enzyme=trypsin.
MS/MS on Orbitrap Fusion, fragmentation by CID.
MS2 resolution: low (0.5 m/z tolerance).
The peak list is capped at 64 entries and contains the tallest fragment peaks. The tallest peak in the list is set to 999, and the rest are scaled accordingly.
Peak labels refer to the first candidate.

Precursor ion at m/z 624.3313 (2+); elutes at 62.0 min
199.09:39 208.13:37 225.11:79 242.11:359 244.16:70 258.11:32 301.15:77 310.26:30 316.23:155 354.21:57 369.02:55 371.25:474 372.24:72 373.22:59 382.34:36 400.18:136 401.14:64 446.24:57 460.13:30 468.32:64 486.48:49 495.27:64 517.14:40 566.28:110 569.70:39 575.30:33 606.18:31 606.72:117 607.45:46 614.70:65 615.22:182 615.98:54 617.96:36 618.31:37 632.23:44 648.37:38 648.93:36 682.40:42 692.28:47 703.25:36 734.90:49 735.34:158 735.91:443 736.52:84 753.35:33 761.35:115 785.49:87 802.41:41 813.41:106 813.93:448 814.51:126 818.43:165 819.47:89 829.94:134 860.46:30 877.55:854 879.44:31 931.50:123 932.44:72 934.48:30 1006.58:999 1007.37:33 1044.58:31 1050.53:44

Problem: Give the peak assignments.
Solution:
y2 +YK 310.26
y4 +NA 495.27
y5 +A 566.28
y8 +PTI 877.55
y9 +E 1006.58
b2 +LQ 242.11
b3 +E 371.25
b4 +P 468.32
b6 +TI 682.40
y8-NH3 860.46
b2-NH3 225.11
b3-NH3 354.21
b7-H2O 735.34
precursor-H2O(2+) 615.22
b3 iso1 372.24

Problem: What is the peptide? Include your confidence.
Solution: LQEPTIANAYK - firm, 99%

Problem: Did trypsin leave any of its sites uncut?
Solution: No, none.

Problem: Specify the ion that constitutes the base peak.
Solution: That's y9 at m/z 1006.58, in other words the last 9 residues (EPTIANAYK), charge 1+.

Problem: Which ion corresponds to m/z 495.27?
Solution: You are looking at y4 at m/z 495.27, which corresponds to the last 4 residues (NAYK), charge 1+.

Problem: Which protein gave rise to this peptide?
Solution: T-complex protein 1 subunit gamma (AB1Y20_007381, A0AB34IXD6), residues 430 to 440.